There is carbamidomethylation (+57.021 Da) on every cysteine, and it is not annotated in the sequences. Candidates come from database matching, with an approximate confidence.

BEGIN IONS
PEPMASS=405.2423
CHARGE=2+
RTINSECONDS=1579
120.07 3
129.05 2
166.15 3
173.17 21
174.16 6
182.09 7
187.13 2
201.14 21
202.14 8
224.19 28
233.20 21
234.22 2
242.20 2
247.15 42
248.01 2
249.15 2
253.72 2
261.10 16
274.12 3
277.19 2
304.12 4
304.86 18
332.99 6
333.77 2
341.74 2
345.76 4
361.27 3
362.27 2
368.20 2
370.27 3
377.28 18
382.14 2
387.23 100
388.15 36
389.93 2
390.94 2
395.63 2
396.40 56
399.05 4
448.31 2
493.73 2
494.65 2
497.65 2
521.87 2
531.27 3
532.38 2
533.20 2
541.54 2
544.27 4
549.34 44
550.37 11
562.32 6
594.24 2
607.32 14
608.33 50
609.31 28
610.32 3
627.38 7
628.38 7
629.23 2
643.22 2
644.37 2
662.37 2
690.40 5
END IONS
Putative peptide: FITTVKT
Posterior probability: 50%
Other candidates: IFTSKLT (confidence 20%); IFTISKT (confidence 10%); FLLSTKT (confidence 10%)
The fragments do not clearly separate these candidates.
Measured neutral mass: 808.470 Da
Explained peaks under the best match:
233.20	a2
261.10	b2
396.40	prec-H2O²⁺
448.31	y4
531.27	y5-H2O
544.27	b5-H2O
549.34	y5
550.37	y5+i
562.32	b5
690.40	b6

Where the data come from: Sample: Homo sapiens. The sample: method: Orbitrap Fusion Lumos, chymotrypsin digest, CID. Proteins were cut into peptides with chymotrypsin. Method used for fragmentation: CID. Fragment m/z values are accurate only to about 0.5.